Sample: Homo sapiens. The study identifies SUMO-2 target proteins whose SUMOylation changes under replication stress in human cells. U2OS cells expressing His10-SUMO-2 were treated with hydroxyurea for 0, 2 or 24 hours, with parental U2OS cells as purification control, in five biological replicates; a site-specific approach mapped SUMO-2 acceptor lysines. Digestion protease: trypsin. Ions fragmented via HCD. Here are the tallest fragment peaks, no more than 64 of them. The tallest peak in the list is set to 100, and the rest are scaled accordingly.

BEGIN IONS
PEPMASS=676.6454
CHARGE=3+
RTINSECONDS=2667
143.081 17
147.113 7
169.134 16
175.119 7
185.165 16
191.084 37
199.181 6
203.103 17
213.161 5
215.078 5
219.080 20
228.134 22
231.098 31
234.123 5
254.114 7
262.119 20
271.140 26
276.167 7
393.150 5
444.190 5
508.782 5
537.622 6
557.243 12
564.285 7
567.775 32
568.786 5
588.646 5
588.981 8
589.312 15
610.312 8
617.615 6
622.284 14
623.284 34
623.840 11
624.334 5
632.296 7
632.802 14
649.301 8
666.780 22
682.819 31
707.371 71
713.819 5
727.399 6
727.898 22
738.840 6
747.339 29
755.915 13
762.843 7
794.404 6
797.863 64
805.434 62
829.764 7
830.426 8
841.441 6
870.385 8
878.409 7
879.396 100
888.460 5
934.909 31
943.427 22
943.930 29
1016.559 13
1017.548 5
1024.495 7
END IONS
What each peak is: 175.119 = y(1) +R | 567.775 = y(8)^2 | 632.296 = y(9)^2 +E | 682.819 = y(10)^2 +T | 747.339 = y(11)^2 +E | 797.863 = y(12)^2 +T | 879.396 = y(13)^2 +Y | 943.427 = y(14)^2 +Q | 143.081 = b(1) +(+43.01)-V | 271.140 = b(2) +Q | 870.385 = y(13)-H2O^2 | 934.909 = y(14)-NH3^2 | 254.114 = b(2)-NH3 | 943.930 = y(14)^2+i
Best hit: (+43.01)-VQYTETEPYHNYRER (secure)
Formula: C88H126N26O30
Monoisotopic mass: 2026.9133 Da
Mass error: +0.5 ppm
Cleavages seen: 8 of 14
Species: Homo sapiens
Measured neutral mass: 2026.914 Da